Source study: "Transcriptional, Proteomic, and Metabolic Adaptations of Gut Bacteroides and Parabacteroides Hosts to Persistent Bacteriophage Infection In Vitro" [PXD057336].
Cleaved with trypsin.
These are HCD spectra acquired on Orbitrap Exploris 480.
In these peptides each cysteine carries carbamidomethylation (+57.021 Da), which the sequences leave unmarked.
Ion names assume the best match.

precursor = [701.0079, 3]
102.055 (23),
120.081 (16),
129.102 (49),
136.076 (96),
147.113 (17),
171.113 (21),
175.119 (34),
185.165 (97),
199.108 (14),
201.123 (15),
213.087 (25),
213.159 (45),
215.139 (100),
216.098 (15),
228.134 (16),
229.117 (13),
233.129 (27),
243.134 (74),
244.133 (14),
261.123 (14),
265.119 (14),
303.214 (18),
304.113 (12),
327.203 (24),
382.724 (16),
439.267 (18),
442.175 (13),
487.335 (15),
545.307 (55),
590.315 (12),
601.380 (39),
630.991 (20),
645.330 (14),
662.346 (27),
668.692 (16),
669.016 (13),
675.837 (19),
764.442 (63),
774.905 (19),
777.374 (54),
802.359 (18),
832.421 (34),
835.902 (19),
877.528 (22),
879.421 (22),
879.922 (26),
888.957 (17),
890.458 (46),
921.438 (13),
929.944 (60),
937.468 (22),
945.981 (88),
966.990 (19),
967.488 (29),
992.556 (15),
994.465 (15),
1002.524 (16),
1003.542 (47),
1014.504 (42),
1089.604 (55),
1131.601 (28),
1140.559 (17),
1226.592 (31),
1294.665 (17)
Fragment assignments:
175.12 y(1) +R
303.21 y(2) +K
662.35 y(5) +TEE
777.37 y(6) +D
890.46 y(7) +I
1003.54 y(8) +L
1131.60 y(9) +Q
1294.67 y(10) +Y
835.90 y(13)²⁺ +DFN
879.42 y(14)²⁺ +S
929.94 y(15)²⁺ +T
994.47 y(16)²⁺ +E
243.13 b(2) +LE
921.44 y(15)-NH3²⁺
215.14 a(2)
304.11 int(TSD)
102.06 E immonium
120.08 F immonium
136.08 Y immonium
879.92 y(14)²⁺ isotope
Best hit: LETSDFNYQLIDTEEKR - 55%; else LETSNFDYQLLDTEEKR - 40%
More than one peptide fits the precursor and some of the fragments.
Precursor neutral mass: 2100.002 Da
Further peaks fit a co-eluting peptide: VINLDKDSEPDIYNAIKR, charge 3, m/z 701.71; its peaks: b(2) 213.16, b(3) 327.20, y(4) 487.34, y(5) 601.38, y(6) 764.44, y(7) 877.53, y(8) 992.56, b(9) 1014.50, y(9) 1089.60, b(11) 1226.59